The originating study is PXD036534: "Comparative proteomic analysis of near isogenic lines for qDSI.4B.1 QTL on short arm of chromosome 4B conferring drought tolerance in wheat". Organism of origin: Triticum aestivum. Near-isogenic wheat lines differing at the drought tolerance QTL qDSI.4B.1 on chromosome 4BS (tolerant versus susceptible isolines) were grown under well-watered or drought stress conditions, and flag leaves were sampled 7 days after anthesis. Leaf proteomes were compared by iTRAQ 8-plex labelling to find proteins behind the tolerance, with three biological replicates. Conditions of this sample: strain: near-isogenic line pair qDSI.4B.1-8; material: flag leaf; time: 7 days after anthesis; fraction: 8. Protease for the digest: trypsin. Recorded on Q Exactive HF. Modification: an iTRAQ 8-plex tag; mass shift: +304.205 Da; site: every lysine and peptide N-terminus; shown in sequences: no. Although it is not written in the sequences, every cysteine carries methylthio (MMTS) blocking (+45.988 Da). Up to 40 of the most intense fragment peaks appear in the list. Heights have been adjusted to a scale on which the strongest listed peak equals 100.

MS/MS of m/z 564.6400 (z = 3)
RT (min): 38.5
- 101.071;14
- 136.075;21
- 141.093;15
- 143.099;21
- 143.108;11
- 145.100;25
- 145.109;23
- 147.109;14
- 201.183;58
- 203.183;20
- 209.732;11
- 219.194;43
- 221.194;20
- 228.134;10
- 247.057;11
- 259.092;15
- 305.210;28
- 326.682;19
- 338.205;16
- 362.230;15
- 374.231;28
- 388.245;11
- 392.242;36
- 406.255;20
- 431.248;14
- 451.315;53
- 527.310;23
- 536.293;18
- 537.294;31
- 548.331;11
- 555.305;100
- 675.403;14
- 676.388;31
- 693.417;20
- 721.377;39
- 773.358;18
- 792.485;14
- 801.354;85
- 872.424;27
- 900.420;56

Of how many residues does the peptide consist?
9 residues long.

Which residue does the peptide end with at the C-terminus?
It is lysine (K).

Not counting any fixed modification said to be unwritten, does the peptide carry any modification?
No, none.

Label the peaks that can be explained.
mz,ion
451.315,y_1
693.417,y_3
792.485,y_4
392.242,b_1
555.305,b_2
801.354,b_4
900.420,b_5
548.331,y_2-NH3
675.403,y_3-H2O
676.388,y_3-NH3
537.294,b_2-H2O
527.310,a_2
773.358,a_4
872.424,a_5
228.134,int VQ
247.057,int PC
101.071,imm. Q
136.075,imm. Y
305.210,whole tag

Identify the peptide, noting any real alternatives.
SYPCVVQNK
Conf.: 0.99

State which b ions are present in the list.
b1, b2, b4 and b5.

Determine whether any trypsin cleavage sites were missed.
Zero.

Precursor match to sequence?
Expected m/z 564.6405; deviation -0.8 ppm.